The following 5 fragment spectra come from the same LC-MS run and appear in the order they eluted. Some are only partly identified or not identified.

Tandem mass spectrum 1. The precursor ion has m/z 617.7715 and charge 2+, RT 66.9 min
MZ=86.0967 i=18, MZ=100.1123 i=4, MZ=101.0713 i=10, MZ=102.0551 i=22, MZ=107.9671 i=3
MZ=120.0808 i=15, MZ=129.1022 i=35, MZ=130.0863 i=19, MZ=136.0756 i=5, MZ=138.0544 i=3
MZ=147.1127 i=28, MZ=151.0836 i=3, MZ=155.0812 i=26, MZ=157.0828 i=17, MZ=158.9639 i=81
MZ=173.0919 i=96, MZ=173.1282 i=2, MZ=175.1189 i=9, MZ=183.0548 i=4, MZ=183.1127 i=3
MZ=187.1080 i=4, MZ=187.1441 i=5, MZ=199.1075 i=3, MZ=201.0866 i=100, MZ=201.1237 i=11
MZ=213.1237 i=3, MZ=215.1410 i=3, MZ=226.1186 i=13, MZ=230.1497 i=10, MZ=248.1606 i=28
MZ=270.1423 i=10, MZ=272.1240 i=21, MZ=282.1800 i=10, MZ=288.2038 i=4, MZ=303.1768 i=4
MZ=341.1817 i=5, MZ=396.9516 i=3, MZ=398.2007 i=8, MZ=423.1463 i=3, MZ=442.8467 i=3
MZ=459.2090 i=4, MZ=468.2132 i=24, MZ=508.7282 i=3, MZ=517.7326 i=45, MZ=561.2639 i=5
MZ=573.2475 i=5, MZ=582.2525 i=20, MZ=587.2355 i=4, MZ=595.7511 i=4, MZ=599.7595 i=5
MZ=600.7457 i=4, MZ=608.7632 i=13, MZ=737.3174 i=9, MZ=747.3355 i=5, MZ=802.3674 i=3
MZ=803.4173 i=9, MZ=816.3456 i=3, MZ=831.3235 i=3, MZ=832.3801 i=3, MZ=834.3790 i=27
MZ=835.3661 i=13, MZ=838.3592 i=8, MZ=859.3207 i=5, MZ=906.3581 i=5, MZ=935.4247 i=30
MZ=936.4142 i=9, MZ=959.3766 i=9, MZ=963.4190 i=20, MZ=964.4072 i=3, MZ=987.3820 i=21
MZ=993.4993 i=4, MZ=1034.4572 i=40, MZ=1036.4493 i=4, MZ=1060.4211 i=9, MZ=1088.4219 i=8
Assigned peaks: no ion series assigned
Call: unidentified

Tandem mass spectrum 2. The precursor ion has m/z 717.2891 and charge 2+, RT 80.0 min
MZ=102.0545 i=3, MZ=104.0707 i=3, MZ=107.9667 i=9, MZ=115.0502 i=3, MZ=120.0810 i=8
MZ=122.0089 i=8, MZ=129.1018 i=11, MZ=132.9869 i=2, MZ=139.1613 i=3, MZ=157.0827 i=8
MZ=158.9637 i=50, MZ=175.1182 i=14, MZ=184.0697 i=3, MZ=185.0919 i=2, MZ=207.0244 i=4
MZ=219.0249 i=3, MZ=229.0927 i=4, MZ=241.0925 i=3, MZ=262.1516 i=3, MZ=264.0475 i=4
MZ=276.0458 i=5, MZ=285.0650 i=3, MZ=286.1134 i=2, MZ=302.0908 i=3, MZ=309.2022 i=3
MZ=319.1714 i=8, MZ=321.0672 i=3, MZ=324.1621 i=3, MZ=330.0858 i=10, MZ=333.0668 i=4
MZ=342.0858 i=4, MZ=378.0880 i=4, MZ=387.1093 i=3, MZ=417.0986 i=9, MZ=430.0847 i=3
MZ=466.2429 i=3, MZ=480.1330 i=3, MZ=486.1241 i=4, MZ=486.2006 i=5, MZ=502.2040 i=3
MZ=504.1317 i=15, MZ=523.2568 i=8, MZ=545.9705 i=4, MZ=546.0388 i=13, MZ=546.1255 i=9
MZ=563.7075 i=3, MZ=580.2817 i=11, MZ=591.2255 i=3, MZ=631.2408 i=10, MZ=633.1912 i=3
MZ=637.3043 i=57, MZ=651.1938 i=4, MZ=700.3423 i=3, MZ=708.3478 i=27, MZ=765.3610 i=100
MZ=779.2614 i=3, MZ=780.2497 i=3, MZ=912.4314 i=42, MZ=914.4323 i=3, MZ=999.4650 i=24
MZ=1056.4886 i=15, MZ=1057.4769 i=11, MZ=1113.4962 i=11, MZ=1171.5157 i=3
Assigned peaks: 765.3610 y9, 637.3043 y7, 912.4314 y10, 708.3478 y8, 999.4650 y11, 504.1317 b7-H2O, 1056.4886 y12, 175.1182 y1, 1113.4962 y13, 580.2817 y6, 417.0986 b6-H2O, 523.2568 y5, 319.1714 y3, 122.0089 a1, 120.0810 imm(F), 264.0475 b3, 378.0880 b5, 229.0927 internal GGGG, 651.1938 b8-H2O, 207.0244 b2, 779.2614 b10-H2O, 466.2429 y4, 262.1516 y2, 321.0672 b4, 115.0502 internal GG
Call: C[+45.9877]GGGGGSFGAGGGFGSR [high]
Protein match: Keratin, type II cytoskeletal 1 (KRT1, P04264); Residues: 49-65

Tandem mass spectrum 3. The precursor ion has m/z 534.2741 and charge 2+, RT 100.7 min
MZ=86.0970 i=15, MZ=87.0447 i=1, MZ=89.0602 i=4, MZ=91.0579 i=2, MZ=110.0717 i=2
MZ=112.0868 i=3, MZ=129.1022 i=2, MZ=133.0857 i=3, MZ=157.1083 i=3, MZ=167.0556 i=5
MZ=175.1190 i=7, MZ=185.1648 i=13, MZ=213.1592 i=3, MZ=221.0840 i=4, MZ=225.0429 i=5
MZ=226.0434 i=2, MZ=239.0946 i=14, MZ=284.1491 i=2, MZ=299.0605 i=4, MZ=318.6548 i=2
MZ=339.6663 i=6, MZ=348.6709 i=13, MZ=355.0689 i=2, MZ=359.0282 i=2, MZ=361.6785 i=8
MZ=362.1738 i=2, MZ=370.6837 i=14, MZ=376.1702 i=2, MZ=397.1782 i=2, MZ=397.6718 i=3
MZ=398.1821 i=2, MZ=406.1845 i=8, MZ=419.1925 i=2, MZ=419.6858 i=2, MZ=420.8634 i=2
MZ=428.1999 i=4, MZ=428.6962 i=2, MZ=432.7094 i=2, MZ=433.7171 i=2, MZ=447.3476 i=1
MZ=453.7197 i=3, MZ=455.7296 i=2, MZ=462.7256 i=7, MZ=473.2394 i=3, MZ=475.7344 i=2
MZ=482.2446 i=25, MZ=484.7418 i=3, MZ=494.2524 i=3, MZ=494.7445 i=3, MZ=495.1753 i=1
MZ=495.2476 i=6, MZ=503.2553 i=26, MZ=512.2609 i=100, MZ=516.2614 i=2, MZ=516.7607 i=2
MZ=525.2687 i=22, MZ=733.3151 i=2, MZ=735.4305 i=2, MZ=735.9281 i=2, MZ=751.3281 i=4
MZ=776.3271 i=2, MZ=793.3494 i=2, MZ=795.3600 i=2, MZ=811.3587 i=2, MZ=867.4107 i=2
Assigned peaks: 525.2687 parent-H2O++, 86.0970 imm(L/I), 185.1648 a2, 175.1190 y1, 428.1999 y7++, 112.0868 imm(R-NH3), 484.7418 y8++, 157.1083 y1-H2O, 213.1592 b2, 475.7344 y8-H2O++, 419.6858 y7-NH3++, 419.1925 y7-H2O++, 495.1753 b4
Call: VLDELTLAR and a calcium ion in place of two protons (+37.947 Da), position not fixed by the fragments [very low]

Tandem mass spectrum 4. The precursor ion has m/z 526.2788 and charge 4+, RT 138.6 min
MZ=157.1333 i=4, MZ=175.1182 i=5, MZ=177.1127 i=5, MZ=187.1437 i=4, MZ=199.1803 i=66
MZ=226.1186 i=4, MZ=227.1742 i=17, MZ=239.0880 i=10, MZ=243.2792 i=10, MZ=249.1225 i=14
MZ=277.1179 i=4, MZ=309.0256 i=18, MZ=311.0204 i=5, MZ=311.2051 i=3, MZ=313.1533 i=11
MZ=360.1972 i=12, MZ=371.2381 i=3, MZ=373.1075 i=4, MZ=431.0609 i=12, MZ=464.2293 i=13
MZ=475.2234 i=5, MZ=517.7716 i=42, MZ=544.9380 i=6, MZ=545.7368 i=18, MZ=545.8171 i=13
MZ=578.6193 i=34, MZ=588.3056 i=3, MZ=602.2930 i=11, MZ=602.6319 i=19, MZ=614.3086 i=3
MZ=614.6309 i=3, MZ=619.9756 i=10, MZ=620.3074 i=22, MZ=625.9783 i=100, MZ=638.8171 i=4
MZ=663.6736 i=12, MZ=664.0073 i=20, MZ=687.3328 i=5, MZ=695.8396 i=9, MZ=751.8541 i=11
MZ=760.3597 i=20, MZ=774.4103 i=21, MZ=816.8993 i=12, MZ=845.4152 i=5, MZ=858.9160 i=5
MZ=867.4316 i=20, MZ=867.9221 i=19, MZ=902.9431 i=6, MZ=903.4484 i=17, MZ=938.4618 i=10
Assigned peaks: no ion series assigned
Call: unassigned

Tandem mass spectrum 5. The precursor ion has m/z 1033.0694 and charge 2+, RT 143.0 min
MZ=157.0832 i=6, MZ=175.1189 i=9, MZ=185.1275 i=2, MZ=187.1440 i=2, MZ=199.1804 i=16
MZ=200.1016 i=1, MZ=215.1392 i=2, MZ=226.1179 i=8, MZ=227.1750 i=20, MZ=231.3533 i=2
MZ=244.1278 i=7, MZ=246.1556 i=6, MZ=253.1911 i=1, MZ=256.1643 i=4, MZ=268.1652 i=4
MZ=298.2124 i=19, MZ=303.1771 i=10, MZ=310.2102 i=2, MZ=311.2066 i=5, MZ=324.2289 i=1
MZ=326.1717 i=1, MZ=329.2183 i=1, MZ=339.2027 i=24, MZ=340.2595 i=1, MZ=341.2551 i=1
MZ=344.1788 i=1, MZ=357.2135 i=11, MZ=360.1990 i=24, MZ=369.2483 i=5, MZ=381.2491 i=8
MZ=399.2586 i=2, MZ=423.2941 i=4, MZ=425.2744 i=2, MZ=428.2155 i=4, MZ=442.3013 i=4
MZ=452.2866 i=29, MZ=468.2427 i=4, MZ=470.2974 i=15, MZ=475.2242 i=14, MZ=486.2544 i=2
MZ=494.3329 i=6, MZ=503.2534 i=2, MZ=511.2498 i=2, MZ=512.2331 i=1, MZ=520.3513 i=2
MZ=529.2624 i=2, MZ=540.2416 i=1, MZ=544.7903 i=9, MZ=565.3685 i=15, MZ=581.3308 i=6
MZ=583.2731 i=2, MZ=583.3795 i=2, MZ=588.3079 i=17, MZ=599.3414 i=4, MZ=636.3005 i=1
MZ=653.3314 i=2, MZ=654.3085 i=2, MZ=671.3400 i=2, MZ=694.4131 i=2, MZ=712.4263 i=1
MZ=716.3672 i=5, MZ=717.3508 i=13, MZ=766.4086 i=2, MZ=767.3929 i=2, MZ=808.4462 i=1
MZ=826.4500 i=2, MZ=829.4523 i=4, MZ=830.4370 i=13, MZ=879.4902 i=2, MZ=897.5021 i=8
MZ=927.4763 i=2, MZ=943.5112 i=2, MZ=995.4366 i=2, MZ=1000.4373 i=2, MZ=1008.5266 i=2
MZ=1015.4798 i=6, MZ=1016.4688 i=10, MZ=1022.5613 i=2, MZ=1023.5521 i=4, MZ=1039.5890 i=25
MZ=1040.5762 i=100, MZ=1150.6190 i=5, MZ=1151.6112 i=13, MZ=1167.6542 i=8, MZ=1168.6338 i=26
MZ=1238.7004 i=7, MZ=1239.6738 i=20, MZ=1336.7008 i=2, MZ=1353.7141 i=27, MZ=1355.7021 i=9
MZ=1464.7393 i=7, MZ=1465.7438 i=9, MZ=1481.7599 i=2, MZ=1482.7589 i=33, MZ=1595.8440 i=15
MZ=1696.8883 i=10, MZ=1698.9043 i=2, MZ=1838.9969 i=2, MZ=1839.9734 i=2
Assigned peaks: 1040.5762 y9, 1482.7589 y13, 452.2866 b5-H2O, 1353.7141 y12, 1168.6338 y10, 360.1990 y3, 339.2027 internal QPI, 227.1750 b2, 1239.6738 y11, 298.2124 b3, 588.3079 y5, 199.1804 a2, 1595.8440 y14, 470.2974 b5, 565.3685 b6-H2O, 475.2242 y4, 830.4370 y7, 717.3508 y6, 1151.6112 y10-NH3, 357.2135 internal IAAT, 1696.8883 y15, 1465.7438 y13-NH3, 175.1189 y1, 897.5021 b9, 226.1179 internal QP, 244.1278 internal AAT, 1464.7393 y13-H2O, 246.1556 y2, 369.2483 b4, 1150.6190 y10-H2O, 442.3013 a5, 256.1643 internal IAA, 428.2155 internal IENA, 1023.5521 y9-NH3, 187.1440 internal TI-CO, 583.3795 b6, 1336.7008 y12-NH3, 943.5112 y8, 879.4902 b9-H2O, 1022.5613 y9-H2O, 215.1392 internal TI, 1008.5266 b10-NH3, 185.1275 internal IA, 694.4131 b7-H2O, 712.4263 b7, 808.4462 b8-H2O, 200.1016 internal AQ, 344.1788 internal TIE, 341.2551 a4, 324.2289 internal PIL, 326.1717 internal TIE-H2O
Call: IIAATIENAQPILQ[+0.9840]IDNAR [high]
PTMs: deamidation on Q14; Calculated monoisotopic mass: 2064.1215 Da; Share of listed intensity explained: 75%; Cleavages seen: 17 of 18; Protein match: Keratin, type I cytoskeletal 16 (KRT16, P08779); Residues: 178-196

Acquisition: In terms of species, the sample is from Arabidopsis thaliana. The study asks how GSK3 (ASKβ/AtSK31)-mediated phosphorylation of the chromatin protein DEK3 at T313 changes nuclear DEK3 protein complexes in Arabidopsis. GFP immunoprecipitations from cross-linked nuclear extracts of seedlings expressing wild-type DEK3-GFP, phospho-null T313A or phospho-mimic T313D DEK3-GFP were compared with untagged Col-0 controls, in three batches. Sample conditions: material: seedling nuclei; time: 10 days old; genotype: DEK3 T313A-GFP (phospho-null); treatment: GFP immunoprecipitation; extract: anti-GFP pull-down of cross-linked nuclear extract. Cleavage enzyme: trypsin. Mass spectrometer Q Exactive, fragmentation HCD.